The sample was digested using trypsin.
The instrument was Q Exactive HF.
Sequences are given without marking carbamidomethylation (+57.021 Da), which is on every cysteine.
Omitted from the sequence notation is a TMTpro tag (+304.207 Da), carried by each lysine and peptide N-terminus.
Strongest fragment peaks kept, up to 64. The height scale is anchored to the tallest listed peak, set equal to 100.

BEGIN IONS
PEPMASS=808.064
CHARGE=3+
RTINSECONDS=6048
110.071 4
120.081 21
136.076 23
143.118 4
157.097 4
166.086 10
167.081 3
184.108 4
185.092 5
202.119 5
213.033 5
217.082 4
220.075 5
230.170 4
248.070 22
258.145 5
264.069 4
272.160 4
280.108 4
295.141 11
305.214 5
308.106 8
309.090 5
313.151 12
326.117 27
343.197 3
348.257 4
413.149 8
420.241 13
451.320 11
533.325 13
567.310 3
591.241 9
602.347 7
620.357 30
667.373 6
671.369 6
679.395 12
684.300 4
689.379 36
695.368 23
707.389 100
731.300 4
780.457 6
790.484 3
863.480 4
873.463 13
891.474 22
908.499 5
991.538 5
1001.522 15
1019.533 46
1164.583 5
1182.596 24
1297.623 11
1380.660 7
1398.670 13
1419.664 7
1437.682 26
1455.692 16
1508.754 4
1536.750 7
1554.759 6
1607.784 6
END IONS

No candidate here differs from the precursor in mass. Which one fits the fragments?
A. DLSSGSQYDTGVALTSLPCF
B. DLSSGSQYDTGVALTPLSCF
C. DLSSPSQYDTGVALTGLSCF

Answer: C (DLSSPSQYDTGVALTGLSCF).

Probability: 0.99
Explained peaks: immonium F (120.08), immonium Y (136.08), int. GV (157.10), y1 (166.09), int. SP-H2O (167.08), int. SP (185.09), int. DT (217.08), int. SC-CO (220.08), int. SC (248.07), int. TGV (258.15), int. LTG (272.16), int. PSQ-H2O (295.14), whole tag (305.21), y2-H2O (308.11), int. PSQ (313.15), y2 (326.12), int. ALTG (343.20), y3 (413.15), b1 (420.24), b2 (533.33), int. PSQYD (591.24), b3-H2O (602.35), b3 (620.36), a4 (679.40), y6 (684.30), b4-H2O (689.38), b4 (707.39), a6 (863.48), b6-H2O (873.46), b6 (891.47), a7 (991.54), b7-H2O (1001.52), b7 (1019.53), b8-H2O (1164.58), b8 (1182.60), b9 (1297.62), b10-H2O (1380.66), b10 (1398.67), b11-H2O (1437.68), b11 (1455.69), b12-H2O (1536.75), b12 (1554.76), b13-H2O (1607.78)